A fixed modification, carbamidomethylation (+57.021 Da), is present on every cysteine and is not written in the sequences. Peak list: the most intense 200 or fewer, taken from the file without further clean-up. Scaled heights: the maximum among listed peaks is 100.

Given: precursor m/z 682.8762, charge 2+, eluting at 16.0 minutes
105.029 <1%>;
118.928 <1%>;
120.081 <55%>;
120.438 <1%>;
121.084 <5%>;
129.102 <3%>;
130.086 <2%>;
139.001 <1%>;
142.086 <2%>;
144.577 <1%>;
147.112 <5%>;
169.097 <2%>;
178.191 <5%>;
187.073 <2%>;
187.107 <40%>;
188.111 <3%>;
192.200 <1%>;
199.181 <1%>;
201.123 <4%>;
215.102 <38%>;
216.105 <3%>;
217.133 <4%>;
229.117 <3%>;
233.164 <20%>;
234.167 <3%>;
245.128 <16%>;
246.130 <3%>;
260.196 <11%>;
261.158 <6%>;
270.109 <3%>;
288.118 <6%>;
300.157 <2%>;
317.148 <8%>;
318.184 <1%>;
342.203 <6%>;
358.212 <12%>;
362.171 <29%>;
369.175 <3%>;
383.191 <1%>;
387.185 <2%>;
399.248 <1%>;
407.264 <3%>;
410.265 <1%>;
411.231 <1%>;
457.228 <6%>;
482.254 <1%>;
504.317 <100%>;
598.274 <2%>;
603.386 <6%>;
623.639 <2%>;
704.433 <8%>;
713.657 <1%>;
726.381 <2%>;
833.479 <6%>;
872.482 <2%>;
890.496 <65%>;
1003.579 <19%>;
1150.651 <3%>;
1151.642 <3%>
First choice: DVFLGETVPFIK
Certainty: near certain, 99%
Formula: C66H101N13O18
Monoisotopic mass: 1363.7388 Da
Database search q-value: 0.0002
Labelled peaks:
504.317	y4
890.496	y8
120.081	immonium F
187.107	a2
215.102	b2
362.171	b3
233.164	int. FL-28
1003.579	y9
245.128	int. PF
358.212	int. PFI
260.196	y2
704.433	y6
833.479	y7
288.118	int. GET
261.158	int. FL
603.386	y5
147.112	y1
121.084	immonium F M+1
217.133	int. PF-28
201.123	int. TV
407.264	y3
270.109	int. GET-18
246.130	int. PF M+1
188.111	a2 M+1
216.105	b2 M+1
234.167	int. FL-28 M+1
1150.651	y10
129.102	y1-18
872.482	y8-18
130.086	y1-17
187.073	int. GE
300.157	int. LGE
387.185	int. GETV

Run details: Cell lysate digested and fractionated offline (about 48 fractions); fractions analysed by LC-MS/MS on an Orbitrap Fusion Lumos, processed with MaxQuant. Protein digestion was performed with trypsin. Instrument = Orbitrap Fusion Lumos.